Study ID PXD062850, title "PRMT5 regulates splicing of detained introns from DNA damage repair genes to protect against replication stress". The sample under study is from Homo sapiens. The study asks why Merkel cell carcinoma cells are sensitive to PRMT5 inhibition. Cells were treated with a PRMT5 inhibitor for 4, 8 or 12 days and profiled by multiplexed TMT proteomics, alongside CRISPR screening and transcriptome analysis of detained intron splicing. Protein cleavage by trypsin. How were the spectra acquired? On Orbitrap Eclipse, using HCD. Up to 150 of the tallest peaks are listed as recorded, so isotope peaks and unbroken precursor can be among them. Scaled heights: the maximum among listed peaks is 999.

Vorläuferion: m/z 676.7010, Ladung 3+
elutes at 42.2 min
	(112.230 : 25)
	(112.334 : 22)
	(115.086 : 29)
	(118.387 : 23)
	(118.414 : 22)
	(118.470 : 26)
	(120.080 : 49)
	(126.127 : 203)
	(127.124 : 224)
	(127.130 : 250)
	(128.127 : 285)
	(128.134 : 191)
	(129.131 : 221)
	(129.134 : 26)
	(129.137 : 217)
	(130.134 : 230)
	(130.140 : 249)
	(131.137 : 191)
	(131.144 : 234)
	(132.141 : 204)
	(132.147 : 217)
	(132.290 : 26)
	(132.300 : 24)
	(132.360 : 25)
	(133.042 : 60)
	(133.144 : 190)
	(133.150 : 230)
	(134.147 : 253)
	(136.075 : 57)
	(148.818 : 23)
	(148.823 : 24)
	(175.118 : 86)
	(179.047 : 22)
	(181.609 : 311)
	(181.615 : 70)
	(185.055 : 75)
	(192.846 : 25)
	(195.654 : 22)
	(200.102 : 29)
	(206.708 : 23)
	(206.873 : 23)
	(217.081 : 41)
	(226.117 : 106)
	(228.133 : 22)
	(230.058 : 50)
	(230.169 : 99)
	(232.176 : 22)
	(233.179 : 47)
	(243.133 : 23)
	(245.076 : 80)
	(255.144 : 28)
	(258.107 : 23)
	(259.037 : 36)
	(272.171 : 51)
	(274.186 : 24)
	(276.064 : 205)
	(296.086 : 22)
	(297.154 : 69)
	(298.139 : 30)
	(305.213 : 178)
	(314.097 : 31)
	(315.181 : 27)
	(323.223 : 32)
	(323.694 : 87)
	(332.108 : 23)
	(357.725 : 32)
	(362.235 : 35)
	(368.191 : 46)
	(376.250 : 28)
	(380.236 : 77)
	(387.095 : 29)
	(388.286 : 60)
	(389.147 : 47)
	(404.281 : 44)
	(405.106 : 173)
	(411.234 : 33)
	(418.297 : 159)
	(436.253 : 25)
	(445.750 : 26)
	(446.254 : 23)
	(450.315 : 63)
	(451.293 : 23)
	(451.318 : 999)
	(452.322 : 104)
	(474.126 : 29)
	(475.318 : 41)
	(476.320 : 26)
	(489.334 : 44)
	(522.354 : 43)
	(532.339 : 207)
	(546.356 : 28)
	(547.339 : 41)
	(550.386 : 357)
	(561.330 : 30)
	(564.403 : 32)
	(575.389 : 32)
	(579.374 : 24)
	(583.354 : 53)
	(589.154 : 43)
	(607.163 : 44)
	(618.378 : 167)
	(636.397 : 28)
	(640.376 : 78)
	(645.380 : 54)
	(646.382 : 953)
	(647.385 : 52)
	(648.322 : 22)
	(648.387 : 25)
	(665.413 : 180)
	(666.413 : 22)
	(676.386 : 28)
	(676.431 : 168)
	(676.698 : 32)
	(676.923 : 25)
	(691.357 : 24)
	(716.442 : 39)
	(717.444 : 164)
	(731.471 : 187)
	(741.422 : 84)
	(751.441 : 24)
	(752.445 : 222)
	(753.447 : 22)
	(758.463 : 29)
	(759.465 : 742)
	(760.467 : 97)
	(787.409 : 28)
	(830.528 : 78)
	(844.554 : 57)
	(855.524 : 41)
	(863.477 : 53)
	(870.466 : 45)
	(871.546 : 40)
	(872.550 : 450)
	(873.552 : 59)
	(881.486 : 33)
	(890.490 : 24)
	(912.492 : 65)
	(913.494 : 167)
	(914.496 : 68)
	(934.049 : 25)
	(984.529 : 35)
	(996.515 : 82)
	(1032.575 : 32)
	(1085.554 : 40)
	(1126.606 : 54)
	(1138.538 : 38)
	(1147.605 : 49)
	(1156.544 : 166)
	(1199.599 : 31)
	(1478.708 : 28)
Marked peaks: 451.318 = y1, 646.382 = b3, 759.465 = b4, 872.550 = b5, 550.386 = y2, 128.127 = reporter ion, 134.147 = reporter ion, 127.130 = reporter ion, 130.140 = reporter ion, 131.144 = reporter ion, 130.134 = reporter ion, 133.150 = reporter ion, 127.124 = reporter ion, 752.445 = y4, 129.131 = reporter ion, 129.137 = reporter ion, 132.147 = reporter ion, 532.339 = b2, 276.064 = internal C(cam)D, 132.141 = reporter ion, 126.127 = reporter ion, 128.134 = reporter ion, 131.137 = reporter ion, 133.144 = reporter ion, 731.471 = a4, 665.413 = y3, 305.213 = whole tag, 405.106 = internal C(cam)DE, 1156.544 = y7, 418.297 = b1, 452.322 = y1 isotope, 760.467 = b4 isotope, 996.515 = y6, 245.076 = internal DE, 133.042 = imm. C(cam), 873.552 = b5 isotope, 844.554 = a5, 863.477 = y5-H2O, 647.385 = b3 isotope, 1147.605 = b7, 389.147 = internal IC(cam)D, 855.524 = b5-NH3, 217.081 = internal ES, 1138.538 = y7-H2O, 881.486 = y5, 676.698 = precursor^3, 1032.575 = b6, 314.097 = internal DES-H2O, 387.095 = internal C(cam)DE-H2O, 1478.708 = b10, 129.134 = reporter ion, 648.387 = b3 2nd isotope, 332.108 = internal DES, 228.133 = internal NL, 666.413 = y3 isotope, 753.447 = y4 isotope
Ranking:
1. (tmtpro)-LNNLIC(cam)DESDVK(tmtpro) [99%]
PTMs: a TMTpro tag on the N-terminus, carbamidomethylation on C6 and a TMTpro tag on K12
Error: -2.1 ppm
Share of listed intensity explained: 69%
Cleavages seen: 11 of 11
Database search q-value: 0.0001
Protein: Elongator complex protein 4 (ELP4, Q96EB1)
Position in protein: 356-367
Measured neutral mass: 2027.081 Da
Order not fixed by the main ion series: none